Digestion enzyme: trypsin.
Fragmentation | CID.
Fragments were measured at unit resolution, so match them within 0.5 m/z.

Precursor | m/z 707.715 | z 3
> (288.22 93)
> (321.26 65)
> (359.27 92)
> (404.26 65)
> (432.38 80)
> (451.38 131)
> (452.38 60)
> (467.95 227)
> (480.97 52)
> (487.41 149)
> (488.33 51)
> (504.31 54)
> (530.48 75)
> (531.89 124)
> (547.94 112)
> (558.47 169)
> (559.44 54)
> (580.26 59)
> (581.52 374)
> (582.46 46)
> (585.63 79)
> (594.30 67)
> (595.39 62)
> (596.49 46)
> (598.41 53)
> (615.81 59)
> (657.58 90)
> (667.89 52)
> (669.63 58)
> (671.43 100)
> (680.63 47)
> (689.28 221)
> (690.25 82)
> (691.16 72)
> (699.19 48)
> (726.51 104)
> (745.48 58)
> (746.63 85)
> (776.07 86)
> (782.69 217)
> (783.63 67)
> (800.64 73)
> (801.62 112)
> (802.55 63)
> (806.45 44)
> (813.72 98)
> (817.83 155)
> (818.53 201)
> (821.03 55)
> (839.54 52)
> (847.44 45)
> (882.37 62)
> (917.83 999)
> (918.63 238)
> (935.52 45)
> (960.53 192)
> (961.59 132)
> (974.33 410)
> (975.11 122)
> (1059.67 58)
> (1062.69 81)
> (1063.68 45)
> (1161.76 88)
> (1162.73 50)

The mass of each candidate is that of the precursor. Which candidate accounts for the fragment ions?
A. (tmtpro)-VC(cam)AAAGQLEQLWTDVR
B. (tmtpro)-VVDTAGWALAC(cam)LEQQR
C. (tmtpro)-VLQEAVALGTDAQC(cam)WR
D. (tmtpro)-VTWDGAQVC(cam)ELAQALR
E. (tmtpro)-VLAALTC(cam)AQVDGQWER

Choice D, (tmtpro)-VTWDGAQVC(cam)ELAQALR. Series b and y, matched ions: 3 for A, 3 for B, 2 for C, 16 for D and 2 for E.

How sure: 0.99
Peak annotations:
288.22 y2+
359.27 y3+
487.41 y4+
558.47 y5+
671.43 y6+
960.53 y8+
480.97 y8++
1059.67 y9+
530.48 y9++
594.30 y10++
404.26 b1+
806.45 b4+
432.38 b5++
467.95 b6++
1062.69 b7+
531.89 b7++
1161.76 b8+
581.52 b8++
782.69 b11++
817.83 b12++
917.83 b14++
974.33 b15++
488.33 y4+ iso1
559.44 y5+ iso1
961.59 y8+ iso1
1063.68 b7+ iso1
1162.73 b8+ iso1